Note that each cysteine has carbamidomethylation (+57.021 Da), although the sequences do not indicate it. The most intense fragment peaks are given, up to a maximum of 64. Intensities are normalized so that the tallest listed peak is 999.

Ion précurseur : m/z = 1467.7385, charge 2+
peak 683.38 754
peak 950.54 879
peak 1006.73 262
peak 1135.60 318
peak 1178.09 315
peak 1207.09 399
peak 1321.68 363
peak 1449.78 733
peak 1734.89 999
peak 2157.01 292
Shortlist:
  GPTGPIGPP[Oxidation]GPAGQP[Oxidation]GDKGEGGAPGLP[Oxidation]GIAGPR, unlikely, 30%
Annotated peaks: 1734.89 is y19; 950.54 is y10; 683.38 is y7; 1449.78 is y16; 1321.68 is y15; 1135.60 is y13; 1178.09 is y26(2+)

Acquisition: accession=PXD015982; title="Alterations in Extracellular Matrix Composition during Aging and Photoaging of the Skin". Sample organism: Homo sapiens. Experimental condition: material: skin, forearm (sun-exposed); extract: insoluble ECM fraction (CNBr digest). Proteolysis was carried out with trypsin. Acquired on LTQ Orbitrap Velos.